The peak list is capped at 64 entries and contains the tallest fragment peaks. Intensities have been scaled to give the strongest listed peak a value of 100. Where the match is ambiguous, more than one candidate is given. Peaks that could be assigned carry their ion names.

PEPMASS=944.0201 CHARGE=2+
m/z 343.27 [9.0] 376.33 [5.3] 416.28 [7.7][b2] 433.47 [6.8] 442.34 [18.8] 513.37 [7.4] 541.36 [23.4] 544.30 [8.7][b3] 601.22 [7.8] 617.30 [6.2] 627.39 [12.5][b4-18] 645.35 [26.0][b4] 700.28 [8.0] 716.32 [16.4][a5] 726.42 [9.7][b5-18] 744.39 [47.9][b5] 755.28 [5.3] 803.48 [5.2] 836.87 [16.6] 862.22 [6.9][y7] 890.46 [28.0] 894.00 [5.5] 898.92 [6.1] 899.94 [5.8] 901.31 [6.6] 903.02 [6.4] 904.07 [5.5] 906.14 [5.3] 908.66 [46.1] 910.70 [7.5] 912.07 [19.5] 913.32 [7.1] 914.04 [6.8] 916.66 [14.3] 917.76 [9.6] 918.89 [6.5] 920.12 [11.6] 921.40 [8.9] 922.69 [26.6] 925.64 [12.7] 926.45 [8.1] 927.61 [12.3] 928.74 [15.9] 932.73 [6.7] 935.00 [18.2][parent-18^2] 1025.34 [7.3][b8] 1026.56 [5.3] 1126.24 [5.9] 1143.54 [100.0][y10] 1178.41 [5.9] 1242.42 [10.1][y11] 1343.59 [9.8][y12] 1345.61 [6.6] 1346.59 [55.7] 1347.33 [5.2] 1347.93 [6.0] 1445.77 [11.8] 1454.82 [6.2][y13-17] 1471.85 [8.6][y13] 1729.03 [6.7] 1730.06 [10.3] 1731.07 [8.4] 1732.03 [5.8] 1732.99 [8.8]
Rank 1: [+229.1629]-GEQTVPALNLQNAFR (85%); or other (15%)
Modifications: a TMT 6/10/11-plex tag on the N-terminus; Formula: C80[13C]4H136N23[15N]O25; Monoisotopic mass: 1886.0213 Da; Mass error: +2.3 ppm; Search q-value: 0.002; Protein: FACT complex subunit SPT16 (SUPT16H, Q9Y5B9); Location: 609-623; Taxon: Homo sapiens; Neutral mass: 1886.026 Da; Order not shown by the fragments: G1-E2, P6-L8, N9-R15

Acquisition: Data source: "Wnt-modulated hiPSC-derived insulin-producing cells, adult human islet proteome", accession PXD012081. Species: Homo sapiens. Sample details: run type: fraction series; material: hiPSC-derived pancreatic endocrine cells and adult pancreatic islets (mixed in TMT pool); extract: basic pH reversed-phase peptide fraction. The protein sample was treated with trypsin for digestion. Tandem mass spectra were obtained on Orbitrap Fusion by means of CID fragmentation. Low-resolution MS/MS; allow 0.5 m/z on fragment masses.